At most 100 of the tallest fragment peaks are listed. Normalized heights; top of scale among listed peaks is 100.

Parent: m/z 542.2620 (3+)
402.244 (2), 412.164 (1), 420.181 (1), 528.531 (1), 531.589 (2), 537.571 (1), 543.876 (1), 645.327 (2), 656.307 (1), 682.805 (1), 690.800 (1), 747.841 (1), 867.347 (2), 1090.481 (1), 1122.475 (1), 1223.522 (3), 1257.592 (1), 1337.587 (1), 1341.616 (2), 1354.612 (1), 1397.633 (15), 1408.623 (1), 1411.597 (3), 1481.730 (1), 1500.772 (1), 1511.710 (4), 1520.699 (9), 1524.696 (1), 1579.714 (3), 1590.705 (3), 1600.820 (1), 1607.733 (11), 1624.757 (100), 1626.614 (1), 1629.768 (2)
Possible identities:
* NLGSINTELQDVQR, carrying a potassium ion in place of a proton (+37.956 Da) at an undetermined site (40%)
Observed mass: 1623.764 Da
Fragment annotation: 402.244 is y3, 645.327 is y5, 690.800 is y12-NH3(2+), 867.347 is b8, 1090.481 is b10-H2O, 1223.522 is b11, 1397.633 is y12, 1624.757 is p

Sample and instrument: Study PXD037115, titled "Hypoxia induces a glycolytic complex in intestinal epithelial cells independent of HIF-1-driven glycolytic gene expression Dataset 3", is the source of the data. Sample species: Homo sapiens. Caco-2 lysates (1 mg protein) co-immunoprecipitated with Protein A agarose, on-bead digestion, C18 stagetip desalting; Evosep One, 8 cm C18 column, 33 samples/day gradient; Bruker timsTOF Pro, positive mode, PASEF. The sample: strain: Caco-2; material: cells. Digested with trypsin. Multiply charged fragments may be listed at their singly charged m/z, since the data were charge-deconvoluted.